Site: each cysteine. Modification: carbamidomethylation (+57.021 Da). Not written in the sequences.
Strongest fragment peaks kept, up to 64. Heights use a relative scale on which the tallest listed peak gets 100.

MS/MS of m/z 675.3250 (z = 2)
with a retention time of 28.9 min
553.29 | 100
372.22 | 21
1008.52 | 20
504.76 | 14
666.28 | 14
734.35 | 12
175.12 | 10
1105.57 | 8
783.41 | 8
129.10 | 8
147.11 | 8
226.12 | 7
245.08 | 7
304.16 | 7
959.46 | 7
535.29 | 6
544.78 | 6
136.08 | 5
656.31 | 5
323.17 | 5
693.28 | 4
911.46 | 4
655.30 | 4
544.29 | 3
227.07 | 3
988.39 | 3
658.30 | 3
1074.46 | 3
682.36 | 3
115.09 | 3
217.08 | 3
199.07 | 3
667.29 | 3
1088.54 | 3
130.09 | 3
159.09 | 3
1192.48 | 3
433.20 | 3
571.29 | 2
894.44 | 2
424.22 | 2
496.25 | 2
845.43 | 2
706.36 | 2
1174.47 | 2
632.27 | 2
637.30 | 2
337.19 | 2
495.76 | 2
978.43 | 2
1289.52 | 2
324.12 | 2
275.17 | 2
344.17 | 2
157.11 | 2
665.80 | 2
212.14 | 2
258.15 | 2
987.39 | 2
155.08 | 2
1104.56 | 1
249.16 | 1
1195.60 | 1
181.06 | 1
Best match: EDPPQTFYPQK
Confidence: 99%
Modifications: none | Elemental formula: C62H88N14O20 | Calculated mass: 1348.6299 Da | Precursor error: +4.1 ppm | Bonds covered: 9 of 10 | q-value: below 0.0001 | Protein match: Tight junction protein 1 (Tjp1, P39447) | Species: Mus musculus | Observed mass: 1348.635 Da | Residues the ladder does not order: E1-D2
Annotation: 147.11 [y(1)]; 275.17 [y(2)]; 372.22 [y(3)]; 535.29 [y(4)]; 682.36 [y(5)]; 783.41 [y(6)]; 911.46 [y(7)]; 1008.52 [y(8)]; 504.76 [y(8)(2+)]; 1105.57 [y(9)]; 553.29 [y(9)(2+)]; 245.08 [b(2)]; 978.43 [b(8)]; 129.10 [y(1)-18]; 130.09 [y(1)-17]; 258.15 [y(2)-17]; 894.44 [y(7)-17]; 495.76 [y(8)-18(2+)]; 496.25 [y(8)-17(2+)]; 1088.54 [y(9)-17]; 544.29 [y(9)-18(2+)]; 544.78 [y(9)-17(2+)]; 227.07 [b(2)-18]; 324.12 [b(3)-18]; 217.08 [a(2)]; 226.12 [int. PQ]; 323.17 [int. PPQ]; 424.22 [int. PPQT]; 571.29 [int. PPQTF]; 637.30 [int. PQTFY]; 734.35 [int. PPQTFY]; 136.08 [imm. Y]

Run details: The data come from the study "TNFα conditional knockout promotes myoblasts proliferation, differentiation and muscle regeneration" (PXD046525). Taxon: Mus musculus. Sample conditions: material: primary myoblasts; genotype: floxed control (Tnf flox); time: 2 days differentiation; extract: nuclear protein fraction. enzyme=trypsin. MS instrument: Orbitrap Exploris 480 | fragmentation: HCD.